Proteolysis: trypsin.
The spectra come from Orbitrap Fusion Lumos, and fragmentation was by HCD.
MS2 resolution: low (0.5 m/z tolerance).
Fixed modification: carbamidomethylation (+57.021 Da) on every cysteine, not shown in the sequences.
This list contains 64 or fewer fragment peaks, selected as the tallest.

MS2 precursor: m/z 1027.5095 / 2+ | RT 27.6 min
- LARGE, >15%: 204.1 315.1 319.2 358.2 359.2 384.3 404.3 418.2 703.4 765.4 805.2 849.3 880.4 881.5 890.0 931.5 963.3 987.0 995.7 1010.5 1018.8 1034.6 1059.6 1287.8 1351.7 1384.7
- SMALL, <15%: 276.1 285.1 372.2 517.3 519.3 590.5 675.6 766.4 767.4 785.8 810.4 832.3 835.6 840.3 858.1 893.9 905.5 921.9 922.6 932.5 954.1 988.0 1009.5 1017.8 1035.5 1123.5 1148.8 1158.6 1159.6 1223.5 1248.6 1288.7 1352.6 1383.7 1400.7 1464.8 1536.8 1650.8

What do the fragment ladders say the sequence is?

The precursor m/z of 1027.5095 at charge 2+ translates to a neutral mass of 2053.004 Da.

y series read C-terminus first; origin at water plus a proton (19.018):
y2 204.1: +185.1 = a gap that may be A + N, or G + K/Q (this step gives no order)
y3 319.2: +115.1 = D
y4 418.2: +99.0 = V
y5 517.3: +99.1 = V
y7 765.4: +248.1 = a gap that may be F + T, or M(+15.99) + T (this step gives no order)
y8 880.4: +115.0 = D
y10 1123.5: +243.1 = a gap that may be D + K/Q, or E + N, or G + W, or R + S (this step gives no order)
y12 1351.7: +228.2 = a gap that may be D + L/I, or E + V, or M + P, or N + N (this step gives no order)
y13 1464.8: +113.1 = L/I
y(n) 1650.8: +186.0 = a gap that may be W, or A + D, or E + G, or S + V (this step gives no order)
From: last y ion; to: whole peptide (MH+); difference: 403.2 = an unassigned stretch

The b-ion series, read from the N-terminus, with a start of 1.007 (one proton):
b2 276.1: +275.1 = a gap that may be C(+57.02) + D, or F + K/Q, or K/Q + M(+15.99) (this step gives no order)
b3 404.3: +128.2 = K/Q
b4 519.3: +115.0 = D
b6 703.4: +184.1 = a gap that may be A + L/I, or P + S (this step gives no order)
b7 832.3: +128.9 = E
b8 931.5: +99.2 = V
b9 1059.6: +128.1 = K/Q

b 519.3 plus y 1464.8 differs from the neutral mass plus two protons by 70.9 = A
b 1059.6 plus y 880.4 differs from the neutral mass plus two protons by 115.0 = D

So far the sequence reads [275.1](K/Q)DALEV(K/Q)DD[248.1]VVD[185.1], with masses in place of the unread parts. I and L are not distinguished.

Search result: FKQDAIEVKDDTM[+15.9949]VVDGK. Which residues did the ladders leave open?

The gap of 275.1 is FK, calculated 275.163.
The gap of 248.1 is TM[+15.9949], calculated 248.083.
The gap of 185.1 is GK, calculated 185.116.
The whole peptide comes to 2053.004 Da, against 2053.004 measured.

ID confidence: 99%
Marked peaks: 204.1 [y_2], 276.1 [b_2], 319.2 [y_3], 404.3 [b_3], 418.2 [y_4], 517.3 [y_5], 519.3 [b_4], 703.4 [b_6], 765.4 [y_7], 766.4 [y_7 M+1], 832.3 [b_7], 880.4 [y_8], 890.0 [y_16++], 931.5 [b_8], 932.5 [b_8 M+1], 954.1 [y_17++], 1018.8 [prec-H2O++], 1059.6 [b_9], 1123.5 [y_10], 1351.7 [y_12], 1352.6 [y_12 M+1], 1464.8 [y_13], 1650.8 [y_15]